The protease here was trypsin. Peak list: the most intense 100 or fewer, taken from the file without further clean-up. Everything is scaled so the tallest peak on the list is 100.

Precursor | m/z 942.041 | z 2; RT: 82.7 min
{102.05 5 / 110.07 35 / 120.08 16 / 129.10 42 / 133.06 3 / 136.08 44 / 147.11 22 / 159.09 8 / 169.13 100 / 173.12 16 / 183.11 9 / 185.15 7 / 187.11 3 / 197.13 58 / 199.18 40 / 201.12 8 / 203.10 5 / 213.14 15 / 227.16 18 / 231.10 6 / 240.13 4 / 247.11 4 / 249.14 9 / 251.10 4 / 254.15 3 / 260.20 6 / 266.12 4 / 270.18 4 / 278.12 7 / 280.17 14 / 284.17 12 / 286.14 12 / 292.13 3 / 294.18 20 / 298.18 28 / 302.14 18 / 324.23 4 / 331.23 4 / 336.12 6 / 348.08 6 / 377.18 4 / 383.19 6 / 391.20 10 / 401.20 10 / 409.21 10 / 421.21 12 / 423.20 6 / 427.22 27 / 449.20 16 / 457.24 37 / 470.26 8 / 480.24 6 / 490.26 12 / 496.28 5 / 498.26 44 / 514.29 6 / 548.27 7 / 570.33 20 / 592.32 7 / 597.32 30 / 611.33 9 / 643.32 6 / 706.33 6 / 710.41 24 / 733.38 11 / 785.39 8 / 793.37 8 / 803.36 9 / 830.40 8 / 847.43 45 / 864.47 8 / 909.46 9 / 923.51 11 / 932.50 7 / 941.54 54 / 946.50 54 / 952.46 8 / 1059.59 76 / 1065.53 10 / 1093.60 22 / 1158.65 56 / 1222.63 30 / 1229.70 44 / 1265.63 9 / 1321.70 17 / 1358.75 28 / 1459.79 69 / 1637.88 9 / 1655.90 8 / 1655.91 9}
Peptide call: LIPVTEAVLVNYIYFK selected as M+1, high
Monoisotopic mass: 1881.0652 Da
Bond coverage: 14 of 15
Measured neutral mass: 1882.067 Da (M+1 peak)
Residues the ladder does not order: none
Ions assigned: 102.05 Imm-E; 120.08 Imm-F; 129.10 y1-H2O; 136.08 Imm-Y; 147.11 y1; 199.18 a2; 280.17 int. PVT-H2O; 294.18 y2; 298.18 int. PVT; 302.14 int. TEA; 324.23 b3; 377.18 int. VNY; 391.20 int. NYI; 401.20 int. VTEA; 427.22 int. PVTE; 457.24 y3; 490.26 int. LVNY; 498.26 int. PVTEA; 570.33 y4; 597.32 int. PVTEAV; 733.38 y5; 830.40 y6-NH3; 847.43 y6; 941.54 p++; 946.50 y7; 1059.59 y8; 1158.65 y9; 1229.70 y10; 1358.75 y11; 1459.79 y12; 1637.88 y14-H2O; 1655.90 y14